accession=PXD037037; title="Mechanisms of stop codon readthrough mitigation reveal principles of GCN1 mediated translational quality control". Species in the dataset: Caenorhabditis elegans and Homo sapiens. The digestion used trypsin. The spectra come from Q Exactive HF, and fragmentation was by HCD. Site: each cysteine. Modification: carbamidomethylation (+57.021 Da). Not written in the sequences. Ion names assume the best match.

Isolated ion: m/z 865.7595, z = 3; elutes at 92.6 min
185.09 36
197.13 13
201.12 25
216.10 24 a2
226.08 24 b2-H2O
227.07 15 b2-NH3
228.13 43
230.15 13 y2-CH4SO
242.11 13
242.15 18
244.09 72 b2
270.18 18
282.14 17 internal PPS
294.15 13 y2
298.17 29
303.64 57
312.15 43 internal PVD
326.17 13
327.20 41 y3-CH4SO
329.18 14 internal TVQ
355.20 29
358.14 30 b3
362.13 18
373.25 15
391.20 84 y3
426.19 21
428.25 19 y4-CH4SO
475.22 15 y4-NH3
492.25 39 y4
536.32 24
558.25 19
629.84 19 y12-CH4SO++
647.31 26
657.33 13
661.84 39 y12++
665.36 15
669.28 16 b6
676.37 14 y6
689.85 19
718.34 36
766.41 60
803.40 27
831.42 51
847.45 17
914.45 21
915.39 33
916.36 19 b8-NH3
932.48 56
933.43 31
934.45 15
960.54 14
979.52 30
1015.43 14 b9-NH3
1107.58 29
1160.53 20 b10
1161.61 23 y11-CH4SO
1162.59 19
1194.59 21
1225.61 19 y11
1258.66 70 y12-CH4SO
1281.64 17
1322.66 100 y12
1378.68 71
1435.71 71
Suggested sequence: NENPVDYTVQIPPSTTYAITPM[+15.9949]K 0.90
Molecular formula: C115H179N27O39S; Monoisotopic mass: 2594.2574 Da; Explained intensity: 43%; Protein: Interleukin enhancer-binding factor 3 (ILF3, Q12906); Protein positions: 349-371; Species: Homo sapiens; Neutral mass: 2594.257 Da; Order not fixed by the main ion series: N1-E2, P4-D6, Y7-Q10, P13-Y17, A18-I19, M22-K23